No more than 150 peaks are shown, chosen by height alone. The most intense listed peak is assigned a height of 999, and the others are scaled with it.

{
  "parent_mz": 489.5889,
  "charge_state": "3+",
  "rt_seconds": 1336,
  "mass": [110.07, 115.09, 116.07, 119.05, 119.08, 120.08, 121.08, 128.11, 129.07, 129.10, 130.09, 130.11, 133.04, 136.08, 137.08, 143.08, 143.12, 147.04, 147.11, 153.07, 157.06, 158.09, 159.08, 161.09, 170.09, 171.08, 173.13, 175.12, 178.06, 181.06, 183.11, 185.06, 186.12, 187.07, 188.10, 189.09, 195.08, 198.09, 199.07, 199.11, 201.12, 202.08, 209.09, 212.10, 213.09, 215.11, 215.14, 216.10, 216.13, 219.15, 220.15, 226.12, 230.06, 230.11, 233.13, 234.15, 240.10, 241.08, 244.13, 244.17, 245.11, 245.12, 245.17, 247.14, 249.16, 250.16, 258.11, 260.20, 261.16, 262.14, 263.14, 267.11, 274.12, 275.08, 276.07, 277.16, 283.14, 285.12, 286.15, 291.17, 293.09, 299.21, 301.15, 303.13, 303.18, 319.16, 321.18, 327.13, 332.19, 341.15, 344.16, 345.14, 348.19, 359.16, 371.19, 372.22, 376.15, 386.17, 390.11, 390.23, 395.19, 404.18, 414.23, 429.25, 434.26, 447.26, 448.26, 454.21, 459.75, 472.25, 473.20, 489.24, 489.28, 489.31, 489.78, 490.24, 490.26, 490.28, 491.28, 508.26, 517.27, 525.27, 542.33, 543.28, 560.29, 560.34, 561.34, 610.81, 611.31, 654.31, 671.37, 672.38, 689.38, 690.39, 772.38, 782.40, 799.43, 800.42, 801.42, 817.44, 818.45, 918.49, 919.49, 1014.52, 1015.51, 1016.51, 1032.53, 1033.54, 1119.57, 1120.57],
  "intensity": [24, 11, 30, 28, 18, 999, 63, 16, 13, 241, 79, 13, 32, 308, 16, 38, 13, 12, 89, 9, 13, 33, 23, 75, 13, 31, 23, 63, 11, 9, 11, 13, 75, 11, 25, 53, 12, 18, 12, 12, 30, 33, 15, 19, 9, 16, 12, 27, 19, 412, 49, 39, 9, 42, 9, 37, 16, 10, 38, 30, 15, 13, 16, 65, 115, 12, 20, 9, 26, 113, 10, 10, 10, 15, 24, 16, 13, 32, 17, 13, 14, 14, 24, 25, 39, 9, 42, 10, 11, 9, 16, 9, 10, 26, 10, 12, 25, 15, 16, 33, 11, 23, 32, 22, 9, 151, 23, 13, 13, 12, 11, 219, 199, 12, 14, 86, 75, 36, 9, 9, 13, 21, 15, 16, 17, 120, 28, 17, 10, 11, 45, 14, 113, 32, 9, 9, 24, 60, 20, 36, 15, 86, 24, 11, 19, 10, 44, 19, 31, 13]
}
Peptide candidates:
- FVTSNTQELGKDK - very high
Theoretical neutral mass: 1465.7413 Da | Explained intensity: 64% | Bonds covered: 11 of 12 | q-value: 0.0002 | Source protein: Serrate RNA effector molecule homolog (Srrt, Q99MR6) | Organism: Mus musculus | Order taken from the database: F1-V2
Fragment matches: 120.08 -> imm F, 121.08 -> imm F M+1, 129.10 -> y(1)-H2O, 130.09 -> y(1)-NH3, 130.11 -> y(1)-H2O M+1, 147.11 -> y(1), 161.09 -> internal TS-CO, 171.08 -> internal TS-H2O, 173.13 -> internal VT-CO, 183.11 -> internal VT-H2O, 186.12 -> internal GK, 188.10 -> internal NT-CO, 189.09 -> internal TS, 198.09 -> internal NT-H2O, 201.12 -> internal VT, 202.08 -> internal SN, 212.10 -> internal TQ-H2O, 216.10 -> internal NT, 219.15 -> a(2), 220.15 -> a(2) M+1, 230.11 -> internal TQ, 240.10 -> internal QE-H2O, 244.13 -> y(2)-H2O, 245.11 -> y(2)-NH3, 247.14 -> b(2), 258.11 -> internal QE, 262.14 -> y(2), 263.14 -> y(2) M+1, 285.12 -> internal TSN-H2O, 299.21 -> internal LGK, 301.15 -> internal GKD, 303.13 -> internal TSN, 341.15 -> internal TQE-H2O, 344.16 -> internal NTQ, 348.19 -> b(3), 359.16 -> internal TQE, 371.19 -> internal QEL, 372.22 -> y(3)-H2O, 390.23 -> y(3), 404.18 -> internal TSNT, 414.23 -> internal LGKD, 429.25 -> y(4)-H2O, 447.26 -> y(4), 448.26 -> y(4) M+1, 459.75 -> y(8)++, 473.20 -> internal NTQE, 508.26 -> y(9)-NH3++, 542.33 -> y(5)-H2O, 560.29 -> y(10)++, 560.34 -> y(5), 561.34 -> y(5) M+1, 610.81 -> y(11)++, 611.31 -> y(11)++ M+1, 671.37 -> y(6)-H2O, 672.38 -> y(6)-H2O M+1, 689.38 -> y(6), 690.39 -> y(6) M+1, 799.43 -> y(7)-H2O, 800.42 -> y(7)-NH3, 801.42 -> y(7)-NH3 M+1, 817.44 -> y(7), 818.45 -> y(7) M+1, 918.49 -> y(8), 919.49 -> y(8) M+1, 1014.52 -> y(9)-H2O, 1015.51 -> y(9)-NH3, 1016.51 -> y(9)-NH3 M+1, 1032.53 -> y(9), 1033.54 -> y(9) M+1, 1119.57 -> y(10), 1120.57 -> y(10) M+1

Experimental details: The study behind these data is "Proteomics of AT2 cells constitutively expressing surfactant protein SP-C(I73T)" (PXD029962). Sample origin: Mus musculus. Conditions of this sample: strain: C57BL/6J; material: isolated lung alveolar type 2 cells; genotype: Sftpc I73T knock-in with Emc3 deletion in AT2 cells (I73T/CreERT;Emc3 flox/flox). Enzyme used for proteolysis: trypsin. Setup: Q Exactive HF, HCD.